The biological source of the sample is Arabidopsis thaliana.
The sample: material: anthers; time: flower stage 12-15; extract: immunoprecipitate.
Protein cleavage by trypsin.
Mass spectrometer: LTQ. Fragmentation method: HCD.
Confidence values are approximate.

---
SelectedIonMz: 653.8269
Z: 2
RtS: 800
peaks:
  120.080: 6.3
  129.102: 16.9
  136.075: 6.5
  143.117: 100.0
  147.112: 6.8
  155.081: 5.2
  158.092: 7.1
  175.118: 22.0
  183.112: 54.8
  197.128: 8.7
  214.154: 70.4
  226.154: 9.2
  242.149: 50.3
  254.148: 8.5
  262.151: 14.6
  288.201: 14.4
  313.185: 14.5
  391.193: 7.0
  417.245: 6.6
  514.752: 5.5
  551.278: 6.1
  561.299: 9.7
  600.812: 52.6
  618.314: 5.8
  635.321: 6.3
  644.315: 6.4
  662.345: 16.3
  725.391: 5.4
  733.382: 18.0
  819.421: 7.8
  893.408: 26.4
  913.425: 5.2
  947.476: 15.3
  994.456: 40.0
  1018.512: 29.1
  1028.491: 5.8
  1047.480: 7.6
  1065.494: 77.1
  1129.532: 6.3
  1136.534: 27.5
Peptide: (+57.02)-LAATC(+57.02)ATAVESR
Reliability: medium, 80%
Lower-ranked matches: something else, very low, 20%
Interpreted peaks:
143.117 a1
158.092 y1-NH3
175.118 y1
214.154 a2
242.149 b2
262.151 y2
313.185 b3
391.193 y3
561.299 y5
662.345 y6
733.382 y7
893.408 y8
994.456 y9
1047.480 y10-H2O
1065.494 y10
1136.534 y11